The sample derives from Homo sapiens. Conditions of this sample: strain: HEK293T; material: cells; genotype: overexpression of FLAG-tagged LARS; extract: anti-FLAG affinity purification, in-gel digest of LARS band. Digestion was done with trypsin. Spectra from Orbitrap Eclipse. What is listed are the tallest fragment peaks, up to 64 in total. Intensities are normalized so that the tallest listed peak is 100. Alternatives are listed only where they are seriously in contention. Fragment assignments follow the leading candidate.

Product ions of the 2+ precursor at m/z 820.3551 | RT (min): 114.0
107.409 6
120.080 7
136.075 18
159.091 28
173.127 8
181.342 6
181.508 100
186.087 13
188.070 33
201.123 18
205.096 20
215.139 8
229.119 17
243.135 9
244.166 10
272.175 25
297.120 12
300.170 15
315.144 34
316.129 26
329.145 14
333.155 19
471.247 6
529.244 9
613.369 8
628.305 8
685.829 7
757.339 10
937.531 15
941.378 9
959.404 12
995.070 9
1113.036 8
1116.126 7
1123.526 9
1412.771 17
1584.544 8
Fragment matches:
136.075,Imm-Y
159.091,Imm-W
205.096,y1
272.175,a2
300.170,b2
315.144,y2-H2O
316.129,y2-NH3
329.145,internal NDV
333.155,y2
529.244,b4
628.305,b5
757.339,b6
959.404,b8
Top hit: WINDVEDSYGQQW, 0.99
Modifications: none
Elemental formula: C74H98N18O25
Calculated monoisotopic mass: 1638.6951 Da
Matched intensity: 41%
Bonds covered: 7 of 12
Protein: Sodium/potassium-transporting ATPase subunit alpha-1 (ATP1A1, P05023)
Position in protein: 894-906
Protein's organism: Homo sapiens